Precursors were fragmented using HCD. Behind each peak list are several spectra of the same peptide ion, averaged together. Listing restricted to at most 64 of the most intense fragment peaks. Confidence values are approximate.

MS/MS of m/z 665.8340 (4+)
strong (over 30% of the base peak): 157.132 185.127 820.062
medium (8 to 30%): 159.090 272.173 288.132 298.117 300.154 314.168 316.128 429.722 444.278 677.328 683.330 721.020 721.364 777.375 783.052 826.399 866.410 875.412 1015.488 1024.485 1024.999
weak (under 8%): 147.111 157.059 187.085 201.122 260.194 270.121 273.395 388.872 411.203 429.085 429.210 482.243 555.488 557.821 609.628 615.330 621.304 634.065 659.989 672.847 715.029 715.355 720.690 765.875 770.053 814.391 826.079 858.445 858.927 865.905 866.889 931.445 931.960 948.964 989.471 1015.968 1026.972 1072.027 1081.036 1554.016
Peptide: ALEWLADIW[+15.9949]WDDKK[+15.9949]HYNPSLK, probability 50%; alternatively ALEWLADIWW[+15.9949]DDKK[+15.9949]HYNPSLK, probability 50%
Labelled peaks (top candidate):
m/z 147.11: y1
m/z 157.13: a2
m/z 159.09: immonium W
m/z 185.13: b2
m/z 201.12: internal-SL
m/z 260.19: y2
m/z 288.13: internal-EW-CO
m/z 298.12: internal-EW-H2O
m/z 300.15: internal-LAD
m/z 314.17: b3
m/z 316.13: internal-EW
m/z 411.20: internal-LEW-H2O
m/z 429.21: internal-LEW
m/z 429.72: y7++
m/z 444.28: y4
m/z 482.24: b4-H2O
m/z 621.30: y14+++
m/z 683.33: y16+++
m/z 721.02: y17+++
m/z 721.36: y17+++ iso1
m/z 783.05: y18+++
m/z 826.08: y19+++
m/z 826.40: y19+++ iso1
m/z 858.45: y7
m/z 865.91: y13-H2O++
m/z 866.41: y13-NH3++
m/z 931.45: y14++
m/z 931.96: y14++ iso1
m/z 1015.49: y16-H2O++
m/z 1015.97: y16-NH3++
m/z 1024.49: y16++
m/z 1025.00: y16++ iso1
m/z 1072.03: y17-H2O++
m/z 1081.04: y17++